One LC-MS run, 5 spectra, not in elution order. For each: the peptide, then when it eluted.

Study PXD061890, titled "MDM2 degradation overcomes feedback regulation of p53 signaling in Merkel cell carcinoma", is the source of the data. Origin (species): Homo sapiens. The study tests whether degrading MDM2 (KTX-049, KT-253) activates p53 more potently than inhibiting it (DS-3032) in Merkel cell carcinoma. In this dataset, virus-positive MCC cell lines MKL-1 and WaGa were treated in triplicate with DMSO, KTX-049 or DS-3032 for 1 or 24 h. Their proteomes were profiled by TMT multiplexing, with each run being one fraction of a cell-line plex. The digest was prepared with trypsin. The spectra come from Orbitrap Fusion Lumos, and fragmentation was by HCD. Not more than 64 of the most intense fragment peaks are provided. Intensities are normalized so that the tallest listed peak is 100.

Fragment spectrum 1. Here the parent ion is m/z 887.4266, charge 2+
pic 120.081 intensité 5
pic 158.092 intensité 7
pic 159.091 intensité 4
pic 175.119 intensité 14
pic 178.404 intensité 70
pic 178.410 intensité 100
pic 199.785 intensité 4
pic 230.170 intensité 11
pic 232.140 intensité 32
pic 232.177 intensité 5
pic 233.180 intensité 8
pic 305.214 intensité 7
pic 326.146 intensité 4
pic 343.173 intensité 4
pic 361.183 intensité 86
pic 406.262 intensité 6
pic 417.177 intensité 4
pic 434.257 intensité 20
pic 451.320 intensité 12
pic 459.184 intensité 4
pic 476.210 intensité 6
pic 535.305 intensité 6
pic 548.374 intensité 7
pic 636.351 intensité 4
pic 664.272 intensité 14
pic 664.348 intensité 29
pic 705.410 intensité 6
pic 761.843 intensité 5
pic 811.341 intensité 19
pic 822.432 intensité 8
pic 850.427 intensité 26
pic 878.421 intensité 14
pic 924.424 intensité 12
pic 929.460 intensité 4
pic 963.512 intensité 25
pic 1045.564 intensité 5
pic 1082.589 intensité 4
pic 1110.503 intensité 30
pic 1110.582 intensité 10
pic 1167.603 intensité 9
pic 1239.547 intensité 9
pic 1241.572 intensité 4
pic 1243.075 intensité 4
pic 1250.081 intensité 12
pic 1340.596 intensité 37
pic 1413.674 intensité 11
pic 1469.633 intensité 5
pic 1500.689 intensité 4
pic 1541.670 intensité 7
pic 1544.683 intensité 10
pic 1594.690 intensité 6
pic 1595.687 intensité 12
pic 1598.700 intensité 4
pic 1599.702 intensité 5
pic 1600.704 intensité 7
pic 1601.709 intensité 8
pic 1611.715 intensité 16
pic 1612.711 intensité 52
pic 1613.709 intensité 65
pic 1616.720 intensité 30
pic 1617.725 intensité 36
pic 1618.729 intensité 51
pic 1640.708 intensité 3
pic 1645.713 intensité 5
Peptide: [+304.2071]-ETEWLFGMDEGR [0.99]
Matched peaks: y1 at 175.119, y2 at 232.140, y3 at 361.183, y4 at 476.210, y6 at 664.272, y7 at 811.341, y8 at 924.424, y9 at 1110.503, y10 at 1239.547, y11 at 1340.596, b1 at 434.257, b2 at 535.305, b3 at 664.348, b4 at 850.427, b5 at 963.512, b6 at 1110.582, b7 at 1167.603, b9 at 1413.674, y1-NH3 at 158.092, y3-H2O at 343.173, y4-NH3 at 459.184, a1 at 406.262, a3 at 636.351, a4 at 822.432, a6 at 1082.589, p-H2O²⁺ at 878.421, internal TEW at 417.177, Imm-F at 120.081, Imm-W at 159.091, tag ion at 305.214
Eluted at 64.6 min

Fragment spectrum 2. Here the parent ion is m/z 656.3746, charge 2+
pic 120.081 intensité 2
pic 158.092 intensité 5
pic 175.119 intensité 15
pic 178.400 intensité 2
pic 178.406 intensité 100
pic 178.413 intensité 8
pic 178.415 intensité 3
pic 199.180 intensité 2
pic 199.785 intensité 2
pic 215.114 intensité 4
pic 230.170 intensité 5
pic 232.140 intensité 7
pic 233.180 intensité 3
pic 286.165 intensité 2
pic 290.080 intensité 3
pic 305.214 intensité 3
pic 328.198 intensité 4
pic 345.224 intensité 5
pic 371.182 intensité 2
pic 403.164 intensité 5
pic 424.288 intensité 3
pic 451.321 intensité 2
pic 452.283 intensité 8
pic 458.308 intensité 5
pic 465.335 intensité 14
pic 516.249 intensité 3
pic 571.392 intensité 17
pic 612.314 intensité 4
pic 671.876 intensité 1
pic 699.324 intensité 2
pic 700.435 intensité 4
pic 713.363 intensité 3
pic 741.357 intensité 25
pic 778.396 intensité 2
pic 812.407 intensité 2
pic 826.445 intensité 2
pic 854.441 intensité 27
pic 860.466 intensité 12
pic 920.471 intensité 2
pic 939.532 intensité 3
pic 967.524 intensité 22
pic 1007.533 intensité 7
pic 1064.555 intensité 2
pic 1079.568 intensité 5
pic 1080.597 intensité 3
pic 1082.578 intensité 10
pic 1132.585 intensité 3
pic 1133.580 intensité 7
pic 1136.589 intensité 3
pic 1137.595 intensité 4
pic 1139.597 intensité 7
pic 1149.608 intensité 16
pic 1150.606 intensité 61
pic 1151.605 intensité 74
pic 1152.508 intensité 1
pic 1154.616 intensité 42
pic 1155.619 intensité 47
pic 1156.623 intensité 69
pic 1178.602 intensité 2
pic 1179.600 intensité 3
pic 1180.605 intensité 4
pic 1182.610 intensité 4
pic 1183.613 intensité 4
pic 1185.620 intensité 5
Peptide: [+304.2071]-FC[+57.0215]ELLIGR [0.99]
Matched peaks: y1 at 175.119, y2 at 232.140, y3 at 345.224, y4 at 458.308, y5 at 571.392, y6 at 700.435, y7 at 860.466, b1 at 452.283, b2 at 612.314, b3 at 741.357, b4 at 854.441, b5 at 967.524, y1-NH3 at 158.092, y2-NH3 at 215.114, y3-NH3 at 328.198, a1 at 424.288, a3 at 713.363, a4 at 826.445, a5 at 939.532, internal C[+57.0215]EL at 403.164, internal C[+57.0215]ELL at 516.249, Imm-F at 120.081, tag ion at 305.214
Eluted at 61.3 min

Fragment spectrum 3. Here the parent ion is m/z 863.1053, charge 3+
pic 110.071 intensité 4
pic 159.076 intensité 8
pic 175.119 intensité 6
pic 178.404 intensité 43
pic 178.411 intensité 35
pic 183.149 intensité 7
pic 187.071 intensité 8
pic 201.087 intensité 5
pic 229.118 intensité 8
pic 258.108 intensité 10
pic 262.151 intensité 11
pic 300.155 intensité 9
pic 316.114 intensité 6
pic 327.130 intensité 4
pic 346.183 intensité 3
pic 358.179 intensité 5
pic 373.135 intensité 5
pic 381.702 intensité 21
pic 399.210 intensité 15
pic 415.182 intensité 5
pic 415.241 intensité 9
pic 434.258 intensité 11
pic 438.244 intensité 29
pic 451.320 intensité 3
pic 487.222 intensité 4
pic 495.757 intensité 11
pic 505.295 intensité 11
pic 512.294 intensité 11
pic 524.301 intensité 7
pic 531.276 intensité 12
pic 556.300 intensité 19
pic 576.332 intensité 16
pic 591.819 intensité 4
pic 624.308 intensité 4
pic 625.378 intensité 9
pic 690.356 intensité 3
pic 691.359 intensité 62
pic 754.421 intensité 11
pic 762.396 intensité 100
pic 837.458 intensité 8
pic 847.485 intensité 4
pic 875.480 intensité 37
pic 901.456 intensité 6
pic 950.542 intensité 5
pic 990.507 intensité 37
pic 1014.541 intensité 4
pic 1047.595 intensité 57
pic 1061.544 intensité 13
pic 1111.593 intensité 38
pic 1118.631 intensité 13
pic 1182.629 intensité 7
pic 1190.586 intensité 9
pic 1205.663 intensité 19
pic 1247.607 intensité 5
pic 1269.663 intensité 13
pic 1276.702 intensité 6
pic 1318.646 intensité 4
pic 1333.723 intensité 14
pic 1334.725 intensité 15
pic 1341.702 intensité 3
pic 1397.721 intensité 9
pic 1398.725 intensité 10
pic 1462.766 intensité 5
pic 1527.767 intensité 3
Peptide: [+304.2071]-EAADAIDAEGASAPLM[+15.9949]ELLHSR [0.99]
Matched peaks: y1 at 175.119, y2 at 262.151, y3 at 399.210, y4 at 512.294, y5 at 625.378, y6 at 754.421, y7 at 901.456, y8 at 1014.541, y9 at 1111.593, y9²⁺ at 556.300, y10 at 1182.629, y10²⁺ at 591.819, y11 at 1269.663, y13 at 1397.721, b1 at 434.258, b2 at 505.295, b3 at 576.332, b4 at 691.359, b5 at 762.396, b6 at 875.480, b7 at 990.507, b8 at 1061.544, b9 at 1190.586, b10 at 1247.607, b11 at 1318.646, y7-CH4SO at 837.458, y8-CH4SO at 950.542, y9-CH4SO at 1047.595, y9-CH4SO²⁺ at 524.301, y10-CH4SO at 1118.631, y11-CH4SO at 1205.663, y12-CH4SO at 1276.702, y13-CH4SO at 1333.723, y13-H2O²⁺ at 690.356, y14-CH4SO at 1462.766, a6 at 847.485, internal AS at 159.076, internal AD at 187.071, internal AE at 201.087, internal ID at 229.118, internal AAD at 258.108, internal DAI at 300.155, internal DAE at 316.114, internal PLM[+15.9949] at 358.179, internal DAEG at 373.135, internal DAID at 415.182, internal PLM[+15.9949]E at 487.222, Imm-H at 110.071, y13-CH4SO isotope at 1334.725, y13 isotope at 1398.725
Eluted at 72.2 min

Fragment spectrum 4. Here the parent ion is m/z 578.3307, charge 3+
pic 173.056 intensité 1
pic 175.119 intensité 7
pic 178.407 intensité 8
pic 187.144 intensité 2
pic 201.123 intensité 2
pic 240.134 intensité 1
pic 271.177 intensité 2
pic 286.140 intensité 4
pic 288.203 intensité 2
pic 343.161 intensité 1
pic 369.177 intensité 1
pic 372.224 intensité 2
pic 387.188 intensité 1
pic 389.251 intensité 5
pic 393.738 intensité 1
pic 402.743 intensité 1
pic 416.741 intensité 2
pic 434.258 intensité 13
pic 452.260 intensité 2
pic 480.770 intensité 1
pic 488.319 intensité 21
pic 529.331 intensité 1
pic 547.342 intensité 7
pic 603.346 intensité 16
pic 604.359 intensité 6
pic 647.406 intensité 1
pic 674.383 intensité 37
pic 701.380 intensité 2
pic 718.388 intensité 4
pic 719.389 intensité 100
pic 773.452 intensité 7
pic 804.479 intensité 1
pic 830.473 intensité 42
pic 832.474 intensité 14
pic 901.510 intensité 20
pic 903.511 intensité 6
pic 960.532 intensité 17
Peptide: [+304.2071]-EIGDIAGVADVTIR [0.99]
Matched peaks: y1 at 175.119, y2 at 288.203, y3 at 389.251, y4 at 488.319, y5 at 603.346, y6 at 674.383, y7 at 773.452, y8 at 830.473, y9 at 901.510, b1 at 434.258, b2 at 547.342, b3 at 604.359, b4 at 719.389, b5 at 832.474, b6 at 903.511, b7 at 960.532, y2-NH3 at 271.177, y3-NH3 at 372.224, b2-H2O at 529.331, b4-H2O at 701.380, a5 at 804.479, internal GD at 173.056, internal VT at 201.123, internal IGD at 286.140, internal GVAD at 343.161, internal ADVT at 387.188
Eluted at 64.6 min

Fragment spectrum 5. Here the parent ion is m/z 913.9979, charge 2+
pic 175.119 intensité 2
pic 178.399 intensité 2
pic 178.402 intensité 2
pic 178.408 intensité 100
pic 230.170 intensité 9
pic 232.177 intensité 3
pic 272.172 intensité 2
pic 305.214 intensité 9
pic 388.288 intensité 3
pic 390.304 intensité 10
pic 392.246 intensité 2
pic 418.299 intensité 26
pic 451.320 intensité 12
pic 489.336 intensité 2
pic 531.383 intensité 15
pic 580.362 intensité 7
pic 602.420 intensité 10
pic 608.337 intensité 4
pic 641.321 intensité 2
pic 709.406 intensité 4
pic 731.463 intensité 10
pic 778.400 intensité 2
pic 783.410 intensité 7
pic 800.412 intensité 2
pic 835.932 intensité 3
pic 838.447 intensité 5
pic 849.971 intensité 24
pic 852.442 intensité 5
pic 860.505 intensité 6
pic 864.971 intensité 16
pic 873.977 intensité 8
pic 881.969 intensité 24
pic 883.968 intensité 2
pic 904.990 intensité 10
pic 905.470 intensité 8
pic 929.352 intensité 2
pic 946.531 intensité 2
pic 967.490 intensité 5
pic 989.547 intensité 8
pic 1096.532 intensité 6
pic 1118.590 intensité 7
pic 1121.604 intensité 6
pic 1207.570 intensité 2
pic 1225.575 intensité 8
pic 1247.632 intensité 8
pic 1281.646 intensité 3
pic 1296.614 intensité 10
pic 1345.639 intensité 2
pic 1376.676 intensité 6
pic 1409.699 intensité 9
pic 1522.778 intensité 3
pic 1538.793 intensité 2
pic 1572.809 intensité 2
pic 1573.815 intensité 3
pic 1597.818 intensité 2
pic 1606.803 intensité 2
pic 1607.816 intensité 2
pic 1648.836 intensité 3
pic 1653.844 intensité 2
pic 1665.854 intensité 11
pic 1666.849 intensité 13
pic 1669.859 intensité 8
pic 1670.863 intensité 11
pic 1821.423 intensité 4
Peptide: [+304.2071]-LLAEEEEEEK[+304.2071] [0.99]
Matched peaks: y1 at 451.320, y2 at 580.362, y3 at 709.406, y4 at 838.447, y5 at 967.490, y6 at 1096.532, y7 at 1225.575, y8 at 1296.614, y9 at 1409.699, b1 at 418.299, b2 at 531.383, b3 at 602.420, b4 at 731.463, b5 at 860.505, b6 at 989.547, b7 at 1118.590, b8 at 1247.632, b9 at 1376.676, y7-H2O at 1207.570, a1 at 390.304, p-H2O²⁺ at 904.990, tag ion at 305.214
Eluted at 34.1 min